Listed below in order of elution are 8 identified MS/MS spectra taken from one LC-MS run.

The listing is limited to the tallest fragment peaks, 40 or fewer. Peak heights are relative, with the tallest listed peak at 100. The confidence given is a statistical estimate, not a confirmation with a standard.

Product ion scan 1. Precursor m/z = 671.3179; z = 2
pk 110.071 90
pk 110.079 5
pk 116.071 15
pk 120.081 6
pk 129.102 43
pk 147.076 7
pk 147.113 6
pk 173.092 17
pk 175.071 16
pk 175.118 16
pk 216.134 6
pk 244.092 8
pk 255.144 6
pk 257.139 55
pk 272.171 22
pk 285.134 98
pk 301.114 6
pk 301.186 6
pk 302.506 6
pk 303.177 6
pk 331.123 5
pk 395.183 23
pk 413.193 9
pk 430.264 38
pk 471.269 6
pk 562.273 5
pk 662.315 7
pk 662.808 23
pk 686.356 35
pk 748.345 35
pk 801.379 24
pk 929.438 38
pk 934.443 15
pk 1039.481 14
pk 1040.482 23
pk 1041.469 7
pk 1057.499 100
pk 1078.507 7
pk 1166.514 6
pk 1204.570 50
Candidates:
1) HFQQDSQAQPR, probability 0.99
Backbone bonds with an ion: 8 of 10
Order not shown by the fragments: S6-Q7, A8-Q9
Fragment matches:
ion	m/z
immonium H	110.071
immonium F	120.081
y1	175.118
QD internal	244.092
y2-NH3	255.144
a2	257.139
y2	272.171
b2	285.134
QDS internal	331.123
b3-H2O	395.183
b3	413.193
y4	471.269
precursor-H2O 2+	662.315
precursor-NH3 2+	662.808
y6	686.356
y7	801.379
y8	929.438
y9-H2O	1039.481
y9-NH3	1040.482
y9	1057.499
y10	1204.570

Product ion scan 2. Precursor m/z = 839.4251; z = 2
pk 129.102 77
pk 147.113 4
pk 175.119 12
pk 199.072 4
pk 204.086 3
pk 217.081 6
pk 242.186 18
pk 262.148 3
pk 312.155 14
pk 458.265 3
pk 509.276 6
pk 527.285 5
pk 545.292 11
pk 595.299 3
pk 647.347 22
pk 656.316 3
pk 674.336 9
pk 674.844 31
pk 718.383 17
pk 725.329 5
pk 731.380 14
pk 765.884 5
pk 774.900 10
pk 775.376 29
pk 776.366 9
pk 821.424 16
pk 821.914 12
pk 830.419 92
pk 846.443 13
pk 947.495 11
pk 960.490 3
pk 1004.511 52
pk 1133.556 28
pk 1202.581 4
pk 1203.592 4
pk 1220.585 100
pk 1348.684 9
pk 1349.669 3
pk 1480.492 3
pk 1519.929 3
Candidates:
1) ESLKSEGTQAGGSLASR, probability 0.99
Backbone bonds with an ion: 12 of 16
Order not shown by the fragments: G11-A15
Fragment matches:
ion	m/z
y1	175.119
b2-H2O	199.072
b2	217.081
LK internal	242.186
y2	262.148
b3-H2O	312.155
b4	458.265
b5-H2O	527.285
b5	545.292
y7	647.347
b6	674.336
y14 2+	674.844
y8	718.383
y15 2+	731.380
y16 2+	774.900
precursor-H2O 2+	830.419
y9	846.443
y10	947.495
y11	1004.511
y12	1133.556
y13-H2O	1202.581
y13-H2O M+1	1203.592
y13	1220.585
y14	1348.684

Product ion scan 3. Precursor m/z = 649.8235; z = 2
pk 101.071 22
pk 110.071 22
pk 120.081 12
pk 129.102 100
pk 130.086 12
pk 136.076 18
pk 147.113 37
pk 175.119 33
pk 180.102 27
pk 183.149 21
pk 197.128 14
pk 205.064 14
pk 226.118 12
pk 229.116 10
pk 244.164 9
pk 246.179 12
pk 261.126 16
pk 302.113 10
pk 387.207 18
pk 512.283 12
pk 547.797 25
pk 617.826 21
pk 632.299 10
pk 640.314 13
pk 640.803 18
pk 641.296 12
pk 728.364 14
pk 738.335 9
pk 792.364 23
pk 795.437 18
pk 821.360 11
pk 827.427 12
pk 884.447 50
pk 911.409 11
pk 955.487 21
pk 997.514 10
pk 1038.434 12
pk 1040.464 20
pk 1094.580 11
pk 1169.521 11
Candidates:
1) M(+15.99)GPLGSDIHEVK, probability 0.99
Backbone bonds with an ion: 7 of 11
Order not shown by the fragments: M1-G2, S6-I8, H9-E10
Fragment matches:
ion	m/z
immonium H	110.071
y1-H2O	129.102
y1-NH3	130.086
y1	147.113
b2	205.064
y2	246.179
b3	302.113
y4	512.283
y10 2+	547.797
precursor-CH4SO 2+	617.826
y7	827.427
y8	884.447
y10	1094.580

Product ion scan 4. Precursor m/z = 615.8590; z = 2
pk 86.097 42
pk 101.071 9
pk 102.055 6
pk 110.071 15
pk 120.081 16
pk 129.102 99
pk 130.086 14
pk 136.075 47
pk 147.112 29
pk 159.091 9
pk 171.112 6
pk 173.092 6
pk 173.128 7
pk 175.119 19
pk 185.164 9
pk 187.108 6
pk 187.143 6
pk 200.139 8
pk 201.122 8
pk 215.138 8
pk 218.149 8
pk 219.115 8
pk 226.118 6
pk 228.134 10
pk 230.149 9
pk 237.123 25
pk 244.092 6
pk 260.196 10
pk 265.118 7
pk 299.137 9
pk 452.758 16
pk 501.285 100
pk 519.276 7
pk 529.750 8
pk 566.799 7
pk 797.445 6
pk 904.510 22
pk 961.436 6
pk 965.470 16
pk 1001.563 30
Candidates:
1) KTPPAIELYAK, probability 0.90
Backbone bonds with an ion: 4 of 10
Order not shown by the fragments: K1-T2, P4-Y9
Fragment matches:
ion	m/z
immonium L/I	86.097
immonium E	102.055
y1-H2O	129.102
y1-NH3	130.086
immonium Y	136.075
y1	147.112
y2-H2O	200.139
y2-NH3	201.122
y2	218.149
b2	230.149
y8 2+	452.758
y9 2+	501.285
IELY internal	519.276
y8	904.510
y9	1001.563

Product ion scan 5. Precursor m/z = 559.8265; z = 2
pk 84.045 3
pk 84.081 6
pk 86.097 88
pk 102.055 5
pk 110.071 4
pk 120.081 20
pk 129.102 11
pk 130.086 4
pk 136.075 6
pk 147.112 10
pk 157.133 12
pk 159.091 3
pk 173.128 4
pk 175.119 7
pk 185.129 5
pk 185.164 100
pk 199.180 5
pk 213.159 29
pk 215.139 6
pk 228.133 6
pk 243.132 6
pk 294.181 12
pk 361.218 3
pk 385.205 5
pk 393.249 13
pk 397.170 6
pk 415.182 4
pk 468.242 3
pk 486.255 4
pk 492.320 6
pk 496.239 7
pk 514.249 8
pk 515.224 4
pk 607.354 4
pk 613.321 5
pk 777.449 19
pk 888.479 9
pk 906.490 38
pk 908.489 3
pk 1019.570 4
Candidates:
1) VIEGLDVVFK, probability 0.99
Backbone bonds with an ion: 7 of 9
Order not shown by the fragments: G4-D6
Fragment matches:
ion	m/z
immonium E-H2O	84.045
immonium K-NH3	84.081
immonium L/I	86.097
immonium E	102.055
immonium F	120.081
y1-H2O	129.102
y1-NH3	130.086
y1	147.112
a2	185.164
b2	213.159
IE-CO internal	215.139
IE internal	243.132
y2	294.181
GLDV internal	385.205
y3	393.249
EGLD internal	415.182
y4	492.320
y7	777.449
y8-H2O	888.479
y8	906.490
y9	1019.570

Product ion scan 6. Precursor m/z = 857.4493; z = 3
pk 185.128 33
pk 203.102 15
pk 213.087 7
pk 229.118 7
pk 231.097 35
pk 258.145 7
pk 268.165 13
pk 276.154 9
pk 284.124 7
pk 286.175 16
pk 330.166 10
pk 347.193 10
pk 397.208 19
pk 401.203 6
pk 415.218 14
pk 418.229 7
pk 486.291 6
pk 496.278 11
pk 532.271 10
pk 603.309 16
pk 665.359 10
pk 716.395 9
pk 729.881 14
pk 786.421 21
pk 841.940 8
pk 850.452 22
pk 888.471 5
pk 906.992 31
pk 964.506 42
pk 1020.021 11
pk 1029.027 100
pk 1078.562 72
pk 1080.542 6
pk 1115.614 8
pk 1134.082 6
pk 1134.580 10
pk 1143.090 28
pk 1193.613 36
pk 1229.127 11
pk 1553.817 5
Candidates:
1) LATEVEDLQLEVDRATAIANAAEK, probability 0.99
Backbone bonds with an ion: 19 of 23
Order not shown by the fragments: V12-D13, R14-A15, T16-A17, E23-K24
Fragment matches:
ion	m/z
b2	185.128
TE-CO internal	203.102
TE-H2O internal	213.087
EV internal	229.118
TE internal	231.097
y2-H2O	258.145
b3-H2O	268.165
y2	276.154
b3	286.175
y3-NH3	330.166
y3	347.193
b4-H2O	397.208
y4-NH3	401.203
b4	415.218
y4	418.229
b5-H2O	496.278
y5	532.271
y6	603.309
y13 2+	665.359
y7	716.395
y14 2+	729.881
y15 2+	786.421
b15 2+	841.940
y16 2+	850.452
y9	888.471
y17 2+	906.992
y18 2+	964.506
y19 2+	1029.027
y20 2+	1078.562
y11	1115.614
y21-H2O 2+	1134.082
y21-NH3 2+	1134.580
y21 2+	1143.090
y22 2+	1193.613
y23 2+	1229.127
y15-H2O	1553.817

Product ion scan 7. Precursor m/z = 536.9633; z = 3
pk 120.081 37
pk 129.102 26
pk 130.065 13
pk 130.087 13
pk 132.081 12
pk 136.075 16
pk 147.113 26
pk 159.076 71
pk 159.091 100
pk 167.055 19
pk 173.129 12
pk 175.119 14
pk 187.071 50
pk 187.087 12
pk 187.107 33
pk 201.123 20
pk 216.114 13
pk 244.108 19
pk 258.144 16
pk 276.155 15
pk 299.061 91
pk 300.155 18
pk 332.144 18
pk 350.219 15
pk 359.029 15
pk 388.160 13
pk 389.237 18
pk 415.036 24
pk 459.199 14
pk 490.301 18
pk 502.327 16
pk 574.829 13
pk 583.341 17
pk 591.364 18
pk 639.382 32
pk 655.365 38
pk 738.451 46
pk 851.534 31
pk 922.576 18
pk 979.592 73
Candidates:
1) DAISGWGAIVHIIEK, probability 0.99
Backbone bonds with an ion: 12 of 14
Order not shown by the fragments: D1-A2, S4-G5
Fragment matches:
ion	m/z
y1-H2O	129.102
y1-NH3	130.087
y1	147.113
a2	159.076
immonium W	159.091
IS-CO internal	173.129
b2	187.071
IS internal	201.123
GW-CO internal	216.114
GW internal	244.108
y2-H2O	258.144
y2	276.155
b3	300.155
IVH internal	350.219
SGWG internal	388.160
y3	389.237
y9 2+	490.301
y4	502.327
y10-NH3 2+	574.829
y10 2+	583.341
y5	639.382
y12 2+	655.365
y6	738.451
y7	851.534
y8	922.576
y9	979.592

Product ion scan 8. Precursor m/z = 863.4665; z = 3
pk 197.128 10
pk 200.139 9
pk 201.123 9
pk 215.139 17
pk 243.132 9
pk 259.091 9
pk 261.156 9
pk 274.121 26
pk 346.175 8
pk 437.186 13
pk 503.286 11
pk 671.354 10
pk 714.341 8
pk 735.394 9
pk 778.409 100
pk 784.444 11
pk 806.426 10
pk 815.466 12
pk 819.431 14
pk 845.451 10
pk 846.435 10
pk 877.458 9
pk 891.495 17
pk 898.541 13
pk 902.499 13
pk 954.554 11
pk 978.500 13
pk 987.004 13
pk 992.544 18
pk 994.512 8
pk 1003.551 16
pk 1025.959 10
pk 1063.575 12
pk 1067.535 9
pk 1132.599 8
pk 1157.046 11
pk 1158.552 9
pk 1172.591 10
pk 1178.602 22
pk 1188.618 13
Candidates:
1) IGIGAQMIGIAQGSLDATIPYTLER, probability 0.90
Backbone bonds with an ion: 8 of 24
Order not shown by the fragments: I1-M7, G9-I10, A11-L15, P20-R25
Fragment matches:
ion	m/z
b7	671.354
y6	778.409
b8	784.444
y7	891.495
b10	954.554
y8	992.544
y9	1063.575
y10	1178.602

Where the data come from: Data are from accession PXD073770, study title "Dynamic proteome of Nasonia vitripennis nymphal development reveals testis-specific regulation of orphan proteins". The specimen is from Nasonia vitripennis. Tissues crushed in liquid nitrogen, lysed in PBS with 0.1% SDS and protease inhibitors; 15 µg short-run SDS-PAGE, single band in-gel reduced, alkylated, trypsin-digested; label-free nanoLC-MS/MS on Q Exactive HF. Proteolytic enzyme: trypsin. Instrument: Q Exactive HF.